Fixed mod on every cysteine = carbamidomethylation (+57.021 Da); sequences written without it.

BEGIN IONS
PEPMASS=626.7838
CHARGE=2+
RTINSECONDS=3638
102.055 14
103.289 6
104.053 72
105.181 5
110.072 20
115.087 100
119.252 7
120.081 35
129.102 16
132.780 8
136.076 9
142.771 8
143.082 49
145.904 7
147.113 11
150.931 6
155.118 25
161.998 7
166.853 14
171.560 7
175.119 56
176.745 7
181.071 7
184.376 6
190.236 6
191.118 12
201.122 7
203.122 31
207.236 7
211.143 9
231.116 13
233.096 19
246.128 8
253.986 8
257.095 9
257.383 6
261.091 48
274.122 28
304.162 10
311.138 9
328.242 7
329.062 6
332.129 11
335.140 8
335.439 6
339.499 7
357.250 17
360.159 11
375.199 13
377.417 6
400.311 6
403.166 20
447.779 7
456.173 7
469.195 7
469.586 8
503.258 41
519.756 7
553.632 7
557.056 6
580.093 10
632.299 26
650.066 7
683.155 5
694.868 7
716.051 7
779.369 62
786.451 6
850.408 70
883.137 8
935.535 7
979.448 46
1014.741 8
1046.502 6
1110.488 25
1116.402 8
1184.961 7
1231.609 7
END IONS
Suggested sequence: [Carbamyl]-VMEAFEQAER - 0.99
Mods: carbamylation on the N-terminus | Monoisotopic mass: 1251.5554 Da | Intensity explained: 60% | Bonds covered: 9 of 9 | From protein: 2-oxoisovalerate dehydrogenase subunit alpha, mitochondrial (BCKDHA, P12694) | Species: Homo sapiens | Measured neutral mass: 1251.553 Da | Residues the ladder does not order: none
Peaks accounted for:
  102.055 imm E
  104.053 imm M
  115.087 a(1)+
  120.081 imm F
  143.082 b(1)+
  175.119 y(1)+
  233.096 int. ME-CO
  246.128 a(2)+
  261.091 int. ME
  274.122 b(2)+
  304.162 y(2)+
  332.129 int. MEA
  375.199 y(3)+
  403.166 b(3)+
  503.258 y(4)+
  632.299 y(5)+
  779.369 y(6)+
  850.408 y(7)+
  979.448 y(8)+
  1110.488 y(9)+

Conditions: Material from Homo sapiens was analysed. Experimental condition: clinical group: histologically normal; time: adult; material: monocytes; extract: basic reversed-phase peptide fractionation; method: basic reversed-phase fractionation, LTQ Orbitrap Velos; fraction: 16. Protease for the digest: trypsin. Fragmented by HCD.